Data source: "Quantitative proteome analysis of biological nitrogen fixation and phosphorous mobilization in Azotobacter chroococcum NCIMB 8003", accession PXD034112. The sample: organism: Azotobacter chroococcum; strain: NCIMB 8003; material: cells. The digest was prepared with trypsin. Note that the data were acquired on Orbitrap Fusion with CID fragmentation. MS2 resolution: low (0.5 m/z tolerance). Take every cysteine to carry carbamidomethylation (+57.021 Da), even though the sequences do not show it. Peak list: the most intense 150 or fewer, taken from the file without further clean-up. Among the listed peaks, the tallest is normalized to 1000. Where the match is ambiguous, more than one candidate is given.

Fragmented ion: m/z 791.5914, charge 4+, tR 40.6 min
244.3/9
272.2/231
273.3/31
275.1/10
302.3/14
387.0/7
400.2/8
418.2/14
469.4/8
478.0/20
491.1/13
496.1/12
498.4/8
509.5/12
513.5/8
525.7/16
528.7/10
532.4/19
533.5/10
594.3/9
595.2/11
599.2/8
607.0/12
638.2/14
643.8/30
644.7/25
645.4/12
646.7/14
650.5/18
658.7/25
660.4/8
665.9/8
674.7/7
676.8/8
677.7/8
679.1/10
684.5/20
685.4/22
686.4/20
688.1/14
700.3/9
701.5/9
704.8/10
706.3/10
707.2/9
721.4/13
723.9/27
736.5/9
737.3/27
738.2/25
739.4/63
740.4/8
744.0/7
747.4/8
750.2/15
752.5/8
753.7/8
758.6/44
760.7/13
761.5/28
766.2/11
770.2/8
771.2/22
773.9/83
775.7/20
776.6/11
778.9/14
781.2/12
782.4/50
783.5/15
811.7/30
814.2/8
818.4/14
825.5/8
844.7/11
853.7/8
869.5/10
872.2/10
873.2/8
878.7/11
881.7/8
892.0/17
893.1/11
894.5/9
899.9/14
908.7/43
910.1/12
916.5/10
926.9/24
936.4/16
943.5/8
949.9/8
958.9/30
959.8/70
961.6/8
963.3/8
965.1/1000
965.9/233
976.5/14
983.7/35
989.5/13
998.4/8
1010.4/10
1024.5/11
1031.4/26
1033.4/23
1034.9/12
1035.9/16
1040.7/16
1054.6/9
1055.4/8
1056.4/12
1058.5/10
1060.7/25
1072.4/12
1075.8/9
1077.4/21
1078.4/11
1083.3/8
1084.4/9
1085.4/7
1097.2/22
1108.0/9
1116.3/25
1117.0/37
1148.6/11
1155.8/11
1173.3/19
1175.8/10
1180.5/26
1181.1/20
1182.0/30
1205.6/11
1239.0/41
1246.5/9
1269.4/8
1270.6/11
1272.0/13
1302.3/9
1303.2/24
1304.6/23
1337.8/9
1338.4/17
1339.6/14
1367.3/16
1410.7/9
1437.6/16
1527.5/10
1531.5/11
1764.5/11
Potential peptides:
1. CGAEDQYGDNCEKCGATYEPTELKDPR - strong
Molecular formula: C128H195N37O51S3
Mass error: +12.6 ppm
Intensity explained: 35%
Bond coverage: 3 of 26
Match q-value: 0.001
Order not shown by the fragments: C1-N10, C11-A16, T17-D25, P26-R27
Fragment ions:
272.2  y2
685.4  y17³⁺
908.7  b16²⁺
965.1  b25³⁺
1031.4  b18-H2O²⁺